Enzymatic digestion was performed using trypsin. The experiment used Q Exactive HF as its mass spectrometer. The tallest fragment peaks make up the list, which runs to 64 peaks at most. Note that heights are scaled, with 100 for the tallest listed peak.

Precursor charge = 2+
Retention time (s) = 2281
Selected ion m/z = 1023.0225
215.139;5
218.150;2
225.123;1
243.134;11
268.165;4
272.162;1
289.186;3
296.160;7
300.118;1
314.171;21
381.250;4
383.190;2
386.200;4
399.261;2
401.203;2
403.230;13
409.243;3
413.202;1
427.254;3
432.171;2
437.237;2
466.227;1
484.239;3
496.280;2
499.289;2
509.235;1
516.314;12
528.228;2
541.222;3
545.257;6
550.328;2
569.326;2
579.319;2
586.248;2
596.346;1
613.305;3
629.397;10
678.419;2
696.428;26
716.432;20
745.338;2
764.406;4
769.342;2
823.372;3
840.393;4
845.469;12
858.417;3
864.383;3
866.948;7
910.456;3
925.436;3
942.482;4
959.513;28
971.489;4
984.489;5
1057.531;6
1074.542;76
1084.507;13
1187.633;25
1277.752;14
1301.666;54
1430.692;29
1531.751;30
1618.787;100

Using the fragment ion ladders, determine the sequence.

Charge 2+ and m/z 1023.0225 put the neutral mass of the precursor at 2044.030 Da.

The y ladder begins at 19.018 (water plus a proton) and is read from the C-terminus:
y2 218.150: +199.132 = a gap that may be A + K (this step gives no order)
y3 289.186: +71.036 = A
y4 403.230: +114.044 = N
y5 516.314: +113.084 = L/I
y6 629.397: +113.083 = L/I
y7 716.432: +87.035 = S
y8 845.469: +129.037 = E
y9 959.513: +114.044 = N
y10 1074.542: +115.029 = D
y11 1187.633: +113.091 = L/I
y12 1301.666: +114.033 = N
y14 1531.751: +230.085 = a gap that may be E + T (this step gives no order)
y15 1618.787: +87.036 = S
From: last y ion; to: whole peptide (MH+); difference: 426.25 = residues left unassigned

b ions, from the N-terminus, starting at a proton (1.007):
b2 243.134: +242.127 = a gap that may be E + L/I, or K + N (this step gives no order)
b3 314.171: +71.037 = A
b4 427.254: +113.083 = L/I
b(n) 858.417: +431.163 = residues left unassigned

These singly charged ions give only part of the sequence: <242.127>ALS<230.085>NLDNESLLNA<199.132>. Mass does not tell L from I, so L stands for either.

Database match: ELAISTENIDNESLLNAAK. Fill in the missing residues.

242.127 Da is EL, whose residues add up to 242.127.
230.085 Da is TE, whose residues add up to 230.090.
199.132 Da is AK, whose residues add up to 199.132.
The whole peptide comes to 2044.032 Da, against 2044.030 measured.

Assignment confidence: almost certain, 99%
Marked peaks:
y15: 1618.79
y10: 1074.54
y12: 1301.67
y14: 1531.75
y9: 959.51
y11: 1187.63
b3: 314.17
y7: 716.43
y4: 403.23
y8: 845.47
y5: 516.31
b2: 243.13
y6: 629.40
b3-18: 296.16
a2: 215.14
y9-17: 942.48
y4-17: 386.20
b4-18: 409.24
b4: 427.25
y3: 289.19
b8: 858.42
y5-17: 499.29
b5-18: 496.28
int. STEN: 432.17
a4: 399.26
y2: 218.15
y3-17: 272.16
b2-18: 225.12